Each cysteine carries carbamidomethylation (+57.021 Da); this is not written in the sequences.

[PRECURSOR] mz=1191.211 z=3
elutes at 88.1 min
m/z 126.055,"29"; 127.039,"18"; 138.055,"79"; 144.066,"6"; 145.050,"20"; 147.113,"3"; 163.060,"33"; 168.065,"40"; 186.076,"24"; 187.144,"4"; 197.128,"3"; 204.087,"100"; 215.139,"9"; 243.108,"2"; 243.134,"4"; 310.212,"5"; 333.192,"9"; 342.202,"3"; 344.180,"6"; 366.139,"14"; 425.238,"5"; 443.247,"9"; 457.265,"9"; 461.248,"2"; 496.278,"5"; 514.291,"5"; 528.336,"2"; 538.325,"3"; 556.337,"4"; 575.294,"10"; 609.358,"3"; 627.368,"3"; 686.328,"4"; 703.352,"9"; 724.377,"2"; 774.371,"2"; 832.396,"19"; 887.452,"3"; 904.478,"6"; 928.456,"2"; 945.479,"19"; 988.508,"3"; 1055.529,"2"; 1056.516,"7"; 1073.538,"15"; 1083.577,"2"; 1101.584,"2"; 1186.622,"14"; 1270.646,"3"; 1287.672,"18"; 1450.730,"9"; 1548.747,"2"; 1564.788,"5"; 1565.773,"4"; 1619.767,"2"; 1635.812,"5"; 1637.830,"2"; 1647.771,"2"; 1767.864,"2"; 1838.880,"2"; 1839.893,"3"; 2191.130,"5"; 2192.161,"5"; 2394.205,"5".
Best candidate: ITIEVANYTLQLEQNQWK plus an N-glycan near 1378 Da; its composition is open, taking the precursor as the M+2 isotope peak
Estimated confidence: 90%
Annotated peaks: 138.06 is HexNAc fragment oxonium, 144.07 is HexNAc fragment oxonium, 147.11 is y1, 168.07 is HexNAc-2H2O oxonium, 186.08 is HexNAc-H2O oxonium, 187.14 is a2, 197.13 is b2-H2O, 204.09 is HexNAc oxonium, 215.14 is b2, 243.11 is internal QN, 243.13 is internal IE, 310.21 is b3-H2O, 333.19 is y2, 342.20 is internal IEV, 344.18 is internal TIE, 366.14 is HexHexNAc oxonium, 443.25 is internal TIEV, 457.27 is b4, 461.25 is y3, 528.34 is a5, 538.33 is b5-H2O, 556.34 is b5, 575.29 is y4, 609.36 is b6-H2O, 627.37 is b6, 686.33 is y5-NH3, 703.35 is y5, 774.37 is y12-NH3++, 832.40 is y6, 887.45 is b8-NH3, 904.48 is b8, 928.46 is y7-NH3, 945.48 is y7, 988.51 is b9-NH3, 1055.53 is y8-H2O, 1056.52 is y8-NH3, 1073.54 is y8, 1101.58 is b10-NH3, 1186.62 is y9, 1270.65 is y10-NH3, 1287.67 is y10, 1450.73 is y11, 1564.79 is y12, 1635.81 is y13, 2191.13 is Y0, 2394.21 is Y1

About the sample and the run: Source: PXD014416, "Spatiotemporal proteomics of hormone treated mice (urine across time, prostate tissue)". Source species: Mus musculus. Sample conditions: material: prostate; treatment: untreated; time: 8 weeks. The protein sample was treated with trypsin for digestion. Mass spectrometer Q Exactive, fragmentation HCD.